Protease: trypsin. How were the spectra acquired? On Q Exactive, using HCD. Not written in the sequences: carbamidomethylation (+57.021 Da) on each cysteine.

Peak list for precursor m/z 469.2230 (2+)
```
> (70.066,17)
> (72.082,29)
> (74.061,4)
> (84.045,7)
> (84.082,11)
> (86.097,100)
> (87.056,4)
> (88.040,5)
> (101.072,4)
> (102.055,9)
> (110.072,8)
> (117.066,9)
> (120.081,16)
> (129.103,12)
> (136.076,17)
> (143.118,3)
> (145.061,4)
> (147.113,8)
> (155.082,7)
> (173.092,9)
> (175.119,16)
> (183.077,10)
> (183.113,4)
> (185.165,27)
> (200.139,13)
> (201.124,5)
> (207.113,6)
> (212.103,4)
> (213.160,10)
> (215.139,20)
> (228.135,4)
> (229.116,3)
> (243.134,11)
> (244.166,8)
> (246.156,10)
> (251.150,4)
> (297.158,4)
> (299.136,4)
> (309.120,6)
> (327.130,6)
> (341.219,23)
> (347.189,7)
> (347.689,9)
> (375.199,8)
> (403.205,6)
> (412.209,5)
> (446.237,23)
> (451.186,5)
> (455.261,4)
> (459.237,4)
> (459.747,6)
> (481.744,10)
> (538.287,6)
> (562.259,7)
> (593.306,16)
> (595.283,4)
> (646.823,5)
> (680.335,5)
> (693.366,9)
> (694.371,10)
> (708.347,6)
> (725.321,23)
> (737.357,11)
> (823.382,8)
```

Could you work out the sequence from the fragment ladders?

For precursor m/z 469.2230 and charge 2+: neutral mass 936.431 Da.

y ions read from the C-terminal end; the starting point is water plus a proton (19.018):
y1 175.119: +156.101 = R
y2 246.156: +71.037 = A
y3 375.199: +129.043 = E
y4 446.237: +71.038 = A
y5 593.306: +147.069 = F
y6 680.335: +87.029 = S
y7 737.357: +57.022 = G
Last y -> MH+ (whole peptide): 200.08 = a gap (could be A + E, in either order)

The steps fix (200.08 Da)GSFAEAR, where a mass stands for residues that they leave open.

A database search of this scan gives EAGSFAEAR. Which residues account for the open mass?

200.08 = EA (calculated 200.080)
Its calculated mass is 936.430 Da, and the precursor gives 936.431.

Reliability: firm, 99%
Identified fragments: y1 at 175.119, y2 at 246.156, y3 at 375.199, y4 at 446.237, y5 at 593.306, y5^2 at 297.158, y6 at 680.335, y7 at 737.357, b2-H2O at 183.077, b4-H2O at 327.130, a1 at 102.055, a2 at 173.092, imm(E-H2O) at 84.045, imm(F) at 120.081